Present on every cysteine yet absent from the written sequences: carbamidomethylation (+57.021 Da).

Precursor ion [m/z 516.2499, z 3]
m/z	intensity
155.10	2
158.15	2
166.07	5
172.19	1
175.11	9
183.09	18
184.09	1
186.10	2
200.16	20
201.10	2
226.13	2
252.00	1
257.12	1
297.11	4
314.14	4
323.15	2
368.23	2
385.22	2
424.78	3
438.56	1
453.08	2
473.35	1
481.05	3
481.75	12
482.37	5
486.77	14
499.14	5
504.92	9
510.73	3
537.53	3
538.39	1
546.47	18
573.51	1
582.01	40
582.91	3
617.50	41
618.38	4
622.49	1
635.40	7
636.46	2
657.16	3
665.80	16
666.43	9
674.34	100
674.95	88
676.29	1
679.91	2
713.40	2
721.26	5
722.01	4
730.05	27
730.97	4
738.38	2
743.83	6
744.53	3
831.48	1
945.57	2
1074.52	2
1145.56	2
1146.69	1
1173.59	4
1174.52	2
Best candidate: AQNAAENGRPYAER (prob. 99%)
Molecular formula: C63H99N23O23 | Matched intensity: 59% | Bond coverage: 9 of 13 | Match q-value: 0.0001 | From protein: ATP synthase gamma chain (atpG, A9W2R2) | Species: Methylorubrum extorquens
What each peak is:
158.15 y1-17
175.11 y1
183.09 b2-17
200.16 b2
297.11 b3-17
314.14 b3
368.23 b4-17
424.78 y7(2+)
481.75 y8(2+)
486.77 y13-18(3+)
504.92 b10(2+)
546.47 y9(2+)
582.01 y10(2+)
617.50 y11(2+)
635.40 y5
636.46 y5 iso1
665.80 y12-17(2+) or y12-18(2+)
674.34 y12(2+)

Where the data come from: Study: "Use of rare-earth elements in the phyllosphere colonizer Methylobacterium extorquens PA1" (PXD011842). In terms of species, the sample is from Methylorubrum extorquens PA1. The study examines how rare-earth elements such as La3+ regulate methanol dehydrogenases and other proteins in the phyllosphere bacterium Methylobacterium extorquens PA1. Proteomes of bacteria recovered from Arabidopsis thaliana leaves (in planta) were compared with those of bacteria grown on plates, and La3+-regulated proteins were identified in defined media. The sample: strain: PA1; material: bacterial cells; setting: in planta (Arabidopsis thaliana phyllosphere). Digested with trypsin. Instrument used: Orbitrap Fusion. Fragmentation used: HCD. Fragment masses are of low resolution, good to about 0.5 m/z.